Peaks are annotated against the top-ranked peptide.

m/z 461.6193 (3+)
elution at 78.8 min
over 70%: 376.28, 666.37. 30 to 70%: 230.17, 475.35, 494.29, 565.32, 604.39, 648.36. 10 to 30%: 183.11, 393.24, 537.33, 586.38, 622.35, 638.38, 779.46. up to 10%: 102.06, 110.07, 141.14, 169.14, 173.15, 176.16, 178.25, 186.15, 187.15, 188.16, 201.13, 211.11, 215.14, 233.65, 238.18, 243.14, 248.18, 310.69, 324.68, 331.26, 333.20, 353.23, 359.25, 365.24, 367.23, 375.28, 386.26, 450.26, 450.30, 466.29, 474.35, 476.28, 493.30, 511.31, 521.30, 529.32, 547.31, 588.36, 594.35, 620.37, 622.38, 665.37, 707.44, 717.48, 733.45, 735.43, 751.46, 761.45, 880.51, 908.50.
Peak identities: {"376.28": "y1 +K[+229.1629]", "475.35": "y2 +V", "238.18": "y2++", "604.39": "y3 +E", "717.48": "y4 +I", "393.24": "b1 +[+229.1629]-Y", "494.29": "b2 +T", "565.32": "b3 +A", "666.37": "b4 +T", "779.46": "b5 +I", "908.50": "b6 +E", "359.25": "y1-NH3", "586.38": "y3-H2O", "476.28": "b2-H2O", "547.31": "b3-H2O", "648.36": "b4-H2O", "761.45": "b5-H2O", "365.24": "a1", "466.29": "a2", "537.33": "a3", "638.38": "a4", "751.46": "a5", "880.51": "a6", "187.15": "int TI-CO", "215.14": "int TI", "243.14": "int IE", "102.06": "immonium E", "230.17": "intact tag"}
Best candidate: [+229.1629]-YTATIEVK[+229.1629]
Conf.: 0.99
Modifications: a TMT 6/10/11-plex tag on the N-terminus and a TMT 6/10/11-plex tag on K8 | Molecular formula: C58[13C]8H109N11[15N]2O18 | Theoretical neutral mass: 1381.8223 Da | Mass error: +10.0 ppm | Intensity explained: 86% | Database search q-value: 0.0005 | Taxon: Desulfitobacterium hafniense

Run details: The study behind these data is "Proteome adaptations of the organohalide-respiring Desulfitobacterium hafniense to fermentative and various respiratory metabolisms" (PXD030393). Source species: Desulfitobacterium hafniense DCB-2. Protein digestion was performed with trypsin. Note that the data were acquired on Orbitrap Fusion Lumos with HCD fragmentation.